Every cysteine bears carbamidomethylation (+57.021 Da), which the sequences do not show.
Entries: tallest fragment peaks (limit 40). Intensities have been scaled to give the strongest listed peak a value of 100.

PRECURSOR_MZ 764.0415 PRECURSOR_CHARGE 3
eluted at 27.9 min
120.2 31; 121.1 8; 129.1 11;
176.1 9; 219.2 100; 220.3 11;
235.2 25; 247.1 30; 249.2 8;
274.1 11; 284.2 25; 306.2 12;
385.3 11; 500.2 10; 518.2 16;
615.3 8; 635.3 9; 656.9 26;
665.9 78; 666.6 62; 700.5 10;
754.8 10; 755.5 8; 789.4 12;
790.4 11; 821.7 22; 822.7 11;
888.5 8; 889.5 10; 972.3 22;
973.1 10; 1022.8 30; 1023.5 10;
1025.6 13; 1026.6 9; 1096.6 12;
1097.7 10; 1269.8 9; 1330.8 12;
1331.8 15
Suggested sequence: VFTGDEDPVPHAHVTTTTTHK (0.99)
PTMs: none | Error: +0.0 ppm | Backbone bonds with an ion: 10 of 20 | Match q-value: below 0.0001 | Species: Mycolicibacterium smegmatis | Measured neutral mass: 2289.103 Da
Annotated peaks: 219.2 a2, 665.9 y12²⁺, 120.2 immonium F, 1022.8 y19²⁺, 247.1 b2, 656.9 y12-H2O²⁺, 284.2 y2, 821.7 y15²⁺, 972.3 y18²⁺, 1025.6 y9, 1096.6 y10, 789.4 y7, 1330.8 y12, 385.3 y3, 129.1 y1-H2O, 1097.7 y10+i, 1026.6 y9+i, 888.5 y8

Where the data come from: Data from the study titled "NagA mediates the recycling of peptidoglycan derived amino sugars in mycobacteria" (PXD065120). This sample is of Mycolicibacterium smegmatis origin. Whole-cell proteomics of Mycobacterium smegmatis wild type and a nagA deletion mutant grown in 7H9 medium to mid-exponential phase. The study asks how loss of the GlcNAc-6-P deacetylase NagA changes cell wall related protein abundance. Proteolysis: trypsin. Mass spectrometer used: Orbitrap Fusion. Fragment m/z values are accurate only to about 0.5.